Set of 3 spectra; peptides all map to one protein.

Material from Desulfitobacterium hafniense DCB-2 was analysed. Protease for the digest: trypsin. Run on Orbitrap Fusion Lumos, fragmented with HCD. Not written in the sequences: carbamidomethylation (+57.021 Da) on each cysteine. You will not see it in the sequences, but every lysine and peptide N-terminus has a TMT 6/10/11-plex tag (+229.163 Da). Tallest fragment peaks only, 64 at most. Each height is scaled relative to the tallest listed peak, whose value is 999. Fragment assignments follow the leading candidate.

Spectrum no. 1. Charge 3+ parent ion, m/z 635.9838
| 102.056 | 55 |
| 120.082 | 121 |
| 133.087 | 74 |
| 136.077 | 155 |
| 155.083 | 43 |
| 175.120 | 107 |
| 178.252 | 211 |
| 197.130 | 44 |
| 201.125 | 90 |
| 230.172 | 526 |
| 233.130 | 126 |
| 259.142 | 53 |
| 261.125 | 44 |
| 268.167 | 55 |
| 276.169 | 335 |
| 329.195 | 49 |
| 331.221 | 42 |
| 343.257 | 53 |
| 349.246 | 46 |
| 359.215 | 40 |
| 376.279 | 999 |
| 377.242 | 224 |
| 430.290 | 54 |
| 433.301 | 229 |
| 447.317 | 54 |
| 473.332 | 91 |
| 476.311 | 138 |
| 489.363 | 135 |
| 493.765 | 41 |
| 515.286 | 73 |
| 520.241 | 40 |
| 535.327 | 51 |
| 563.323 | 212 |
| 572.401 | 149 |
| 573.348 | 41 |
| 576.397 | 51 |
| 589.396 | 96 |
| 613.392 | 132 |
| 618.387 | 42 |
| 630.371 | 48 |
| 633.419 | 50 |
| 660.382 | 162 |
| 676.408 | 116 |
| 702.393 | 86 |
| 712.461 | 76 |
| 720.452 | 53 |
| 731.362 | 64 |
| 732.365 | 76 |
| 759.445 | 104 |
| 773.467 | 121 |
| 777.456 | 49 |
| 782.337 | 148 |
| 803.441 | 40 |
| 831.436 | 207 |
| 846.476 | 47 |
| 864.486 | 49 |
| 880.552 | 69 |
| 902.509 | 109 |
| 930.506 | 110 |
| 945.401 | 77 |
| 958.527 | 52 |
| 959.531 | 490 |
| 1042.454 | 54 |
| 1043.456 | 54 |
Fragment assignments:
Imm-E	102.056
Imm-F	120.082
Imm-Y	136.077
y1	175.120
whole tag	230.172
y2-NH3	259.142
y2	276.169
a1	349.246
b1	377.242
y4	520.241
a2	535.327
b2	563.323
b3	676.408
b4-H2O	759.445
b4	777.456
y6	782.337
b5-H2O	846.476
b5	864.486
y7	945.401
y8	1042.454
y8 M+1	1043.456
Peptide: FWLTSPYFDEDTR 99%

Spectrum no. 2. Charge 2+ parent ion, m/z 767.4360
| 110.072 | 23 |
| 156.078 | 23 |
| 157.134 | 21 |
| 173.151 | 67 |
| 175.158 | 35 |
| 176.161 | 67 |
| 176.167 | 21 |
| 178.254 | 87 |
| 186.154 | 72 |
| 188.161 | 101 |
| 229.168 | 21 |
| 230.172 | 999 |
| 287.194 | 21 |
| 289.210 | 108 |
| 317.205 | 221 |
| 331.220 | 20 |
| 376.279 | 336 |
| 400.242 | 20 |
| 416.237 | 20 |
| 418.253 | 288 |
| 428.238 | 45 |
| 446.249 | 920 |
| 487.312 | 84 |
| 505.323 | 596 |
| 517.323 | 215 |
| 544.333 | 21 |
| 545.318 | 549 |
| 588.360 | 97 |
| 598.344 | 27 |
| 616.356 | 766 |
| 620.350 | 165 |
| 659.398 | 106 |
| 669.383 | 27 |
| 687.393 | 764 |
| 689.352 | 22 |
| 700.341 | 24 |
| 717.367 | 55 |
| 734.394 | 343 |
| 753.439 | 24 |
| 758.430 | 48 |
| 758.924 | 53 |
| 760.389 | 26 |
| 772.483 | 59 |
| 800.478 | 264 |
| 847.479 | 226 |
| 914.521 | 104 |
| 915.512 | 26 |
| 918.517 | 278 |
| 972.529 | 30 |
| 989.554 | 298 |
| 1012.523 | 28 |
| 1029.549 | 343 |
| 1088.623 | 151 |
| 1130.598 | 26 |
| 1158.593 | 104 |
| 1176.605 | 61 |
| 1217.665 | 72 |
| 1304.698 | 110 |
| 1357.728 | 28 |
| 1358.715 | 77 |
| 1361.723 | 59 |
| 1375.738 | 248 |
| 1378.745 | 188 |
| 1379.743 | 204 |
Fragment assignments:
whole tag	230.172
a1	289.210
b1	317.205
y1	376.279
a2	418.253
b2-H2O	428.238
b2	446.249
y2-H2O	487.312
y2	505.323
a3	517.323
b3	545.318
a4	588.360
b4-H2O	598.344
b4	616.356
y3	620.350
a5	659.398
b5-H2O	669.383
b5	687.393
y4-NH3	717.367
y4	734.394
precursor-H2O^2	758.430
precursor-NH3^2	758.924
a6	772.483
b6	800.478
y5	847.479
b7	914.521
y6	918.517
y7-NH3	972.529
y7	989.554
b8-NH3	1012.523
b8	1029.549
y8	1088.623
a9	1130.598
b9	1158.593
y9	1217.665
Peptide: SEVAAINDEK 99%

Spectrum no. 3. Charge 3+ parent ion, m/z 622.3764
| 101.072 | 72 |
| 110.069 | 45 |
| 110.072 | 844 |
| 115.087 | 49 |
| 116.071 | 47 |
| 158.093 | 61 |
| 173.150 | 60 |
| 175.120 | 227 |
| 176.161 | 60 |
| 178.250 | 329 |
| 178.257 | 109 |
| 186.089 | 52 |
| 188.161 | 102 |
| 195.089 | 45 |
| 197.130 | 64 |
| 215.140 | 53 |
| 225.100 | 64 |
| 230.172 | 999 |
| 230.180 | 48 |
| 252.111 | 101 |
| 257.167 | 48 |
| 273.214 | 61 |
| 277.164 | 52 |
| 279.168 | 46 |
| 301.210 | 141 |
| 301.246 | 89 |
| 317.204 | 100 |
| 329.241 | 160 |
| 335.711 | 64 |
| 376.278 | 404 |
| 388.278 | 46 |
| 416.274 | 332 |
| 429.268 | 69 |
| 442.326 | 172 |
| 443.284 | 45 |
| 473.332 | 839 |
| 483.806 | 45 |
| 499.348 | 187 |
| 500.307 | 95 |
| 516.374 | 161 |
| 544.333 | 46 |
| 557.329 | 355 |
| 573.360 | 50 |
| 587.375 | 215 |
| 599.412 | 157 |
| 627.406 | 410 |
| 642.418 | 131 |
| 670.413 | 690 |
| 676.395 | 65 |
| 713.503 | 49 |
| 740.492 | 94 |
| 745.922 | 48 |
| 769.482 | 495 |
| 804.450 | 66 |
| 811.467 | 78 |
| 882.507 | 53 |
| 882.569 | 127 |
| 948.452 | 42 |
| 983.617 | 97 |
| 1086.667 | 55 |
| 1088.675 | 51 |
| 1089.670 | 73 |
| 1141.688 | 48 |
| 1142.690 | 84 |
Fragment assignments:
Imm-Q	101.072
Imm-H	110.072
int IT-H2O	197.130
int IT	215.140
int SH	225.100
whole tag	230.172
int HN	252.111
a1	273.214
b1	301.210
y1	376.278
b2	429.268
y2	473.332
b3	500.307
b4	557.329
y3	587.375
a5	642.418
b5	670.413
b6	769.482
y5	811.467
y6	882.507
b7	882.569
b8	983.617
b10	1141.688
Peptide: AQAGLVITASHNPK 99%

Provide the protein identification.
Phosphoglucomutase (Dhaf_2815, B8FXC0).

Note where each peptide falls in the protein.
FWLTSPYFDEDTR (8-20), SEVAAINDEK (21-30), AQAGLVITASHNPK (135-148).

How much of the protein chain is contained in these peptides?
6% coverage, from 37 of 575 residues.